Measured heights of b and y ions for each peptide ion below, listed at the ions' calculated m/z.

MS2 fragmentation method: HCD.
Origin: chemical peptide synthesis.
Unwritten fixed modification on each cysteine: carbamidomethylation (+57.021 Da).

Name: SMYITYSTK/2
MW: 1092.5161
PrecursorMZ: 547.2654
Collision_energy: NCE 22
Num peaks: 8
147.113 10 y1
219.080 41 b2
382.143 26 b3
438.229 26 y7^2
503.749 11 y8^2
599.304 33 y5
712.388 38 y6
875.451 100 y7

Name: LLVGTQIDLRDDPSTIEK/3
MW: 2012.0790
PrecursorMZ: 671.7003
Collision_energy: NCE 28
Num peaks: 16
147.113 7 y1
227.175 46 b2
276.155 3 y2
326.244 4 b3
389.239 1 y3
587.309 10 y10^2
644.823 5 y11^2
674.372 15 y6
701.365 7 y12^2
765.394 5 y13^2
789.399 6 y7
815.918 8 y14^2
844.429 68 y15^2
893.963 100 y16^2
950.505 10 y17^2
1173.611 3 y10

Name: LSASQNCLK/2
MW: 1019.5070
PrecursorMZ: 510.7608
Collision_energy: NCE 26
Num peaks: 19
147.113 10 y1
201.123 47 b2
260.197 4 y2
272.160 2 b3
331.668 3 y5^2
359.193 3 b4
375.184 8 y6^2
410.703 17 y7^2
420.228 6 y3
454.219 11 y8^2
487.251 1 b5
534.270 19 y4
601.294 1 b6
662.329 19 y5
749.361 60 y6
761.325 1 b7
820.398 100 y7
874.409 1 b8
907.430 74 y8

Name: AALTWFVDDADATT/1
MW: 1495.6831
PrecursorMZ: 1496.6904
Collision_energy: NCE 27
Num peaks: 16
256.166 6 b3
357.213 42 b4
543.293 67 b5
690.361 100 b6
708.268 7 y7
789.429 81 b7
807.337 30 y8
904.456 41 b8
954.405 33 y9
1019.483 73 b9
1090.520 54 b10
1140.484 25 y10
1205.547 88 b11
1241.532 6 y11
1276.584 40 b12
1377.632 23 b13

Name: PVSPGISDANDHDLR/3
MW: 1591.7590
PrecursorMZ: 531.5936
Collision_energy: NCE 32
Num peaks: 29
175.119 8 y1
197.128 50 b2
270.648 5 y4^2
284.160 33 b3
288.203 67 y2
328.162 3 y5^2
385.183 3 y6^2
403.230 7 y3
420.702 12 y7^2
438.235 5 b5
478.215 4 y8^2
521.731 21 y9^2
540.289 28 y4
551.319 3 b6
578.273 10 y10^2
606.784 25 y11^2
653.289 1 b13^2
655.310 100 y12^2
655.316 100 y5
698.826 48 y13^2
748.360 1 y14^2
753.378 3 b8
769.359 15 y6
840.396 23 y7
955.423 21 y8
1042.455 74 y9
1155.539 8 y10
1212.560 19 y11
1309.613 2 y12

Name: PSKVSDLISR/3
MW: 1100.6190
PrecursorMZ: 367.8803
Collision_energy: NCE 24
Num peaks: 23
157.097 2 b3^2
175.119 8 y1
185.092 3 b2
188.121 6 y3^2
206.631 1 b4^2
244.663 4 y4^2
250.147 4 b5^2
262.151 73 y2
307.661 23 b6^2
313.187 7 b3
364.203 16 b7^2
375.235 100 y3
412.255 6 b4
420.745 1 b8^2
459.274 7 y8^2
488.319 38 y4
499.287 6 b5
502.790 40 y9^2
603.346 14 y5
614.314 15 b6
690.378 22 y6
727.398 18 b7
789.446 22 y7

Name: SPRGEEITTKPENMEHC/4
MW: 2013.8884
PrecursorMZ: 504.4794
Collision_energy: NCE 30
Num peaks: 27
179.048 22 y1
185.092 4 b2
264.132 5 b5^2
288.599 2 y4^2
316.107 12 y2
328.654 18 b6^2
385.196 3 b7^2
398.215 2 b4
416.178 4 y10^3
435.719 7 b8^2
445.150 5 y3
453.873 3 y11^3
458.668 8 y7^2
480.576 5 b13^3
522.716 23 y8^2
527.257 22 b5
573.239 17 y9^2
576.190 5 y4
610.942 4 y15^3
623.763 83 y10^2
643.293 7 y16^3
656.300 100 b6
680.305 13 y11^2
690.233 5 y5
769.384 11 b7
916.329 54 y7
1044.424 2 y8

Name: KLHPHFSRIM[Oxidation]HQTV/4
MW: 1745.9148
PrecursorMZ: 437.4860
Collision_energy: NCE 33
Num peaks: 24
110.071 100 immonium H
118.086 46 y1
190.126 1 b3^2
219.134 30 y2
242.186 8 b2
307.182 5 b5^2
335.191 4 b8^3
379.245 27 b3
380.716 4 b6^2
421.897 3 b10^3
424.232 3 b7^2
424.549 2 y10^3
456.900 4 y11^3
467.584 24 b11^3
476.298 1 b4
494.256 2 y8^2
502.283 2 b8^2
510.270 7 b12^3
540.281 2 y13^3
567.790 5 y9^2
632.343 9 b10^2
636.319 5 y10^2
684.846 7 y11^2
700.872 13 b11^2

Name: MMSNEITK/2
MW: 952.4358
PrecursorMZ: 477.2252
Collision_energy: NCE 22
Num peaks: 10
147.113 10 y1
248.160 4 y2
263.088 23 b2
350.120 2 b3
361.245 1 y3
411.705 7 y7^2
490.287 2 y4
604.330 6 y5
691.362 100 y6
822.403 44 y7

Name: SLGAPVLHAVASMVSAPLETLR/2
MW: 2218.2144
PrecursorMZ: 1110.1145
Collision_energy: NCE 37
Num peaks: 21
175.119 33 y1
201.123 14 b2
258.145 32 b3
288.203 8 y2
329.182 26 b4
389.251 14 y3
525.303 12 b6
728.430 34 y6
775.446 29 b8
799.467 10 y7
846.483 27 b9
886.499 30 y8
945.552 11 b10
985.568 15 y9
1116.608 14 y10
1203.640 53 y11
1274.677 96 y12
1373.746 67 y13
1444.783 100 y14
1581.842 52 y15
1694.926 11 y16

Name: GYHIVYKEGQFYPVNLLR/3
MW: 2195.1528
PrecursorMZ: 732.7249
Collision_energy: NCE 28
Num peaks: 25
175.119 2 y1
288.203 1 y2
356.229 6 y6^2
358.151 19 b3
437.761 2 y7^2
471.235 7 b4
495.756 1 b8^2
515.330 2 y4
570.303 6 b5
588.296 2 b10^2
614.398 2 y5
661.830 3 b11^2
711.451 30 y6
733.367 100 b6
743.362 4 b12^2
813.936 7 y13^2
861.462 1 b7
863.470 11 y14^2
874.515 9 y7
920.012 9 y15^2
988.541 2 y16^2
990.504 1 b8
1021.583 5 y8
1206.663 2 y10
1335.706 1 y11

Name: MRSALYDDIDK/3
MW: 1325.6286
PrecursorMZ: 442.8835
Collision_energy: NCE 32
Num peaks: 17
147.113 20 y1
188.094 1 b3^2
223.613 3 b4^2
262.140 53 y2
288.149 6 b2
375.181 14 b3
375.224 19 y3
384.674 2 y6^2
446.218 84 b4
490.251 28 y4
559.302 100 b5
605.278 60 y5
722.365 5 b6
768.341 27 y6
837.392 1 b7
881.425 1 y7
952.419 2 b8